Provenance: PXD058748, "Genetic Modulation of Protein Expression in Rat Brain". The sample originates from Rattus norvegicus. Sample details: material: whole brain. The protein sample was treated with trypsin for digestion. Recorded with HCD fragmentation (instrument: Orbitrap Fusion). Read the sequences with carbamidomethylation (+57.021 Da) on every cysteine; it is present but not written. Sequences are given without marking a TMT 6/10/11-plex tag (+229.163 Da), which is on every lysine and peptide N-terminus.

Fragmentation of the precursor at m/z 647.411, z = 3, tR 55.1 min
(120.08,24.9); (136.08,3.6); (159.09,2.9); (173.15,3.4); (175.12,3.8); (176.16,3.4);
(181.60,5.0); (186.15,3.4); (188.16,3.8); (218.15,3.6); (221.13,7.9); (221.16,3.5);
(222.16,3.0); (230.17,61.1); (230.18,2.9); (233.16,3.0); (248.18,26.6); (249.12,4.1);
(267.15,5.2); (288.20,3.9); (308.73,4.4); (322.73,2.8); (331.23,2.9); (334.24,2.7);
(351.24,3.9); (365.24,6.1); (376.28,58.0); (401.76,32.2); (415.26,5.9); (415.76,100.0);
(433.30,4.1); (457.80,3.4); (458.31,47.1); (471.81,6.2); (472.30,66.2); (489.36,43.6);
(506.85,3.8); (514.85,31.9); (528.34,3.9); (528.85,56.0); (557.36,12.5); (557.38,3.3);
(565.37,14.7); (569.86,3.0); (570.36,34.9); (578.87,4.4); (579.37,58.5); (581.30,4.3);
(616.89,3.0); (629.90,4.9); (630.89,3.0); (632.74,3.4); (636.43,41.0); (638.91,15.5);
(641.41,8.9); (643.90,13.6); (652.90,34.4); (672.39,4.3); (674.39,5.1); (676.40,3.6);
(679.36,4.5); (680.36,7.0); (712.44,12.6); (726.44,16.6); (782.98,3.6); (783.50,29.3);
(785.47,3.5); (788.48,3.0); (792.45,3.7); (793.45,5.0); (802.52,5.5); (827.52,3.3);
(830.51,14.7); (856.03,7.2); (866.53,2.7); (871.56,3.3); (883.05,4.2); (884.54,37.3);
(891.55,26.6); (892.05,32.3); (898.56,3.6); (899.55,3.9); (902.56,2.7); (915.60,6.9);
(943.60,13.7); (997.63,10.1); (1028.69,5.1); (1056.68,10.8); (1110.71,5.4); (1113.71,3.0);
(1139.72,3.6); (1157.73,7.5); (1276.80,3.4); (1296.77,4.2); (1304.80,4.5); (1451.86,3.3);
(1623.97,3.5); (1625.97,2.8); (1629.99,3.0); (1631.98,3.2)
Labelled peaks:
120.08	imm F
221.13	internal-TF-CO
230.17	intact tag
249.12	internal-TF
322.73	b2^2+
351.24	b3^2+
376.28	y1
415.76	b4^2+
472.30	b5^2+
489.36	y2
528.85	b6^2+
570.36	b7-H2O^2+
579.37	b7^2+
636.43	y3
641.41	prec-H2O^3+
643.90	b8-H2O^2+
652.90	b8^2+
726.44	b9^2+
782.98	b10^2+
783.50	y4
802.52	a4
827.52	y10^2+
830.51	b4
866.53	y5-H2O
884.54	y5
915.60	a5
943.60	b5
997.63	y6
1028.69	a6
1056.68	b6
1110.71	y7
1139.72	b7-H2O
1157.73	b7
1276.80	a8
1296.77	y9
1304.80	b8
1451.86	b9
Sequence: GKGELLTFFLK (confidence 99%)
Formula: C85[13C]12H157N16[15N]3O21
Calculated mass: 1939.2115 Da
Share of listed intensity explained: 64%
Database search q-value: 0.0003
Organism: Rattus norvegicus